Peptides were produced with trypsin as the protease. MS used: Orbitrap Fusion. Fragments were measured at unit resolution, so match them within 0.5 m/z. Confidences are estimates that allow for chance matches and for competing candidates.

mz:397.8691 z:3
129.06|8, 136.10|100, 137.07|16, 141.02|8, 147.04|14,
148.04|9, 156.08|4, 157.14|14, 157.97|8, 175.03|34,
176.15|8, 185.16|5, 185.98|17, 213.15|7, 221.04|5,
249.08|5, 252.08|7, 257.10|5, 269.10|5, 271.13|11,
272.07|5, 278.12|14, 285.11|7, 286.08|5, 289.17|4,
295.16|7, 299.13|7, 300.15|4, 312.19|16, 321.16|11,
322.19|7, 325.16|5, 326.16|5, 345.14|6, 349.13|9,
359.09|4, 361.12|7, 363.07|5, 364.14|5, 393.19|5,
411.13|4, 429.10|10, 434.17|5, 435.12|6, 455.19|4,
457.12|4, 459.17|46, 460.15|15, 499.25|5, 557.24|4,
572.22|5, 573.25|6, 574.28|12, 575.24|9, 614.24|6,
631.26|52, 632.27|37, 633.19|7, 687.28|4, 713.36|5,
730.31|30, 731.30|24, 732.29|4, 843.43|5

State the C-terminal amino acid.
R, that is, arginine.

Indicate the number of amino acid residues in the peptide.
Its length is 11 residues.

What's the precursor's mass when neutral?
(m/z − 1.00728) × 3 = 1190.585 Da.

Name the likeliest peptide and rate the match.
{"YGGALVGDFHR": 0.99}

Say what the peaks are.
136.10 Y immonium
175.03 y1
221.04 b2
278.12 b3
295.16 y2-NH3
312.19 y2
321.16 a4
349.13 b4
459.17 y3
460.15 y3 13C
557.24 y4-NH3
574.28 y4
631.26 y5
730.31 y6
843.43 y7

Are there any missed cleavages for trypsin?
It has none.

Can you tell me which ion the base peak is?
That's Y immonium at m/z 136.10, in other words the immonium ion of tyrosine.